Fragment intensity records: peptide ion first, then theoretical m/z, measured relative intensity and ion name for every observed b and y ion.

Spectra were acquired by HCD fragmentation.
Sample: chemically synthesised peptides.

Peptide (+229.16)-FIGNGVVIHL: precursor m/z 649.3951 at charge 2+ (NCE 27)
269.161 100 y2
377.239 3 b1
382.245 22 y3
481.313 6 y4
490.323 3 b2
547.344 1 b3
583.848 87 b9^2
661.387 2 b4
718.409 6 b5
808.468 1 y8
817.477 21 b6
916.545 51 b7
921.552 2 y9
1029.629 74 b8

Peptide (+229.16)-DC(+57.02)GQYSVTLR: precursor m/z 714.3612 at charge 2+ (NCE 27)
175.119 100 y1
288.203 11 y2
345.197 69 b1
389.251 12 y3
488.319 5 y4
505.228 14 b2
575.351 9 y5
690.308 33 b4
738.414 10 y6
853.371 21 b5
923.495 14 y8
940.403 17 b6
1039.472 26 b7
1083.525 44 y9
1140.519 27 b8

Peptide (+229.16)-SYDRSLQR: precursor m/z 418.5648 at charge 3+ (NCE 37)
175.119 100 y1
303.178 30 y2
317.202 41 b1
330.201 49 y5^2
376.200 41 b4^2
387.714 8 y6^2
416.262 24 y3
419.716 23 b5^2
469.246 11 y7^2
476.258 14 b6^2
480.266 25 b2
503.294 60 y4
595.292 64 b3

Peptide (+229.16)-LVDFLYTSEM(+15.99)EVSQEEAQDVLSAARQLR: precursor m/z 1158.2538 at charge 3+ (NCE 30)
175.119 25 y1
343.254 38 b1
442.323 25 b2
507.314 100 y9^2
557.350 75 b3
664.376 25 y12^2
704.418 12 b4
728.897 12 y13^2
817.502 25 b5
980.565 25 b6

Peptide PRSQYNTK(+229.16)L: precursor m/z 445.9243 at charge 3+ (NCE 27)
132.102 34 y1
373.683 41 b6^2
424.206 18 b7^2
469.252 100 b4
489.360 84 y2
590.407 57 y3
602.835 73 b8^2
632.315 57 b5
704.450 30 y4
746.358 50 b6

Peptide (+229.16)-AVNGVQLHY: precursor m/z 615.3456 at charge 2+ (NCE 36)
182.081 1 y1
301.207 8 b1
319.140 35 y2
400.276 10 b2
432.224 3 y3
514.319 10 b3
524.809 2 b8^2
560.283 1 y4
571.340 52 b4
670.409 65 b5
798.467 100 b6
911.551 32 b7

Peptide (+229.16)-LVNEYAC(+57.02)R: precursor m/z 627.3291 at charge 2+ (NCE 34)
175.119 100 y1
335.150 10 y2
343.254 94 b1
406.187 9 y3
442.323 40 b2
556.366 30 b3
569.250 48 y4
685.408 88 b4
698.293 5 y5
812.336 19 y6
848.472 27 b5
911.404 20 y7
919.509 24 b6
1079.539 9 b7

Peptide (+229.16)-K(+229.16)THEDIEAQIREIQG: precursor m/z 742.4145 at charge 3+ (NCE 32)
204.098 4 y2
294.218 3 b1^2
344.742 6 b2^2
413.271 18 b3^2
477.792 23 b4^2
535.306 100 b5^2
587.428 7 b1
591.848 17 b6^2
602.326 3 y5
656.369 33 b7^2
691.888 19 b8^2
715.410 13 y6
755.917 22 b9^2
812.459 7 b10^2
843.468 6 y7
914.505 21 y8
1043.548 15 y9
1156.632 23 y10
1271.659 11 y11
1400.702 6 y12

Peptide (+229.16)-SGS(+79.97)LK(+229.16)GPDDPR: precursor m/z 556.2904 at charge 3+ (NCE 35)
175.119 11 y1
272.172 100 y2
317.202 1 b1
374.224 1 b2
506.286 3 b5^2
507.283 3 y7^2
534.796 2 b6^2
640.836 5 b8^2
698.350 24 b9^2